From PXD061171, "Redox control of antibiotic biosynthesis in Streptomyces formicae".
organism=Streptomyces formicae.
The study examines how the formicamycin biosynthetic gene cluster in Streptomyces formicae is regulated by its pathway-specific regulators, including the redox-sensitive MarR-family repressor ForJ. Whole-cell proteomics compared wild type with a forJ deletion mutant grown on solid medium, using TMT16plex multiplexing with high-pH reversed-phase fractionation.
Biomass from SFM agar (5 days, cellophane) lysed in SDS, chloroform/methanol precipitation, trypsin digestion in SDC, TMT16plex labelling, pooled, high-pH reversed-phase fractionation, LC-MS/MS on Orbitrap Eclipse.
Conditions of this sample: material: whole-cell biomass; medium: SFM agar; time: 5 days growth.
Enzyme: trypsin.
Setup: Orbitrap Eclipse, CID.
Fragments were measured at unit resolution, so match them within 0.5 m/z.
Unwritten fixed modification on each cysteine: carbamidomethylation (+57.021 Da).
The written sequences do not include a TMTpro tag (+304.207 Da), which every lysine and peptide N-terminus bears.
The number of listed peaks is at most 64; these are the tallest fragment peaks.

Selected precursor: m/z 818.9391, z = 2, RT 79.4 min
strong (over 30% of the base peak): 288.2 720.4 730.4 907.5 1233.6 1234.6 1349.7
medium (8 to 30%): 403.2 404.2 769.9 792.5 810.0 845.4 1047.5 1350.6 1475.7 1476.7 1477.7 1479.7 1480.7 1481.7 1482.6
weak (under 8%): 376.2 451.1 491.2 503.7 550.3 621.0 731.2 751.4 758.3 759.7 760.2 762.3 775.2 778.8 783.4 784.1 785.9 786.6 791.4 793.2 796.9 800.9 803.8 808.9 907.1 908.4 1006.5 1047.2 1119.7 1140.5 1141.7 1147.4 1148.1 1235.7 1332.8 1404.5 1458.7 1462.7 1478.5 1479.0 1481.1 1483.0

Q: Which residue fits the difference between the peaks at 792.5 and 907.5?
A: They sit 115.0 apart, and that matches aspartate (D) (residue mass 115.0).

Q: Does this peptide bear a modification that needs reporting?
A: None.

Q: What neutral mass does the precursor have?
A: M = (m/z − 1.00728) × 2 = 1635.864 Da.

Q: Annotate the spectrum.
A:
* 288.2 = y2
* 403.2 = y3
* 730.4 = y6
* 845.4 = y7
* 1047.5 = y9
* 1233.6 = y11
* 404.2 = b1
* 491.2 = b2
* 792.5 = b5
* 907.5 = b6
* 1006.5 = b7
* 1119.7 = b8
* 1349.7 = b10
* 1462.7 = b11
* 376.2 = a1
* 810.0 = parent-H2O²⁺
* 731.2 = y6 iso1
* 908.4 = b6 iso1
* 1350.6 = b10 iso1

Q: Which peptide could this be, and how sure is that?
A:
- VSVSDDVLDDLR [99%]

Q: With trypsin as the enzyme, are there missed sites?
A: No, none.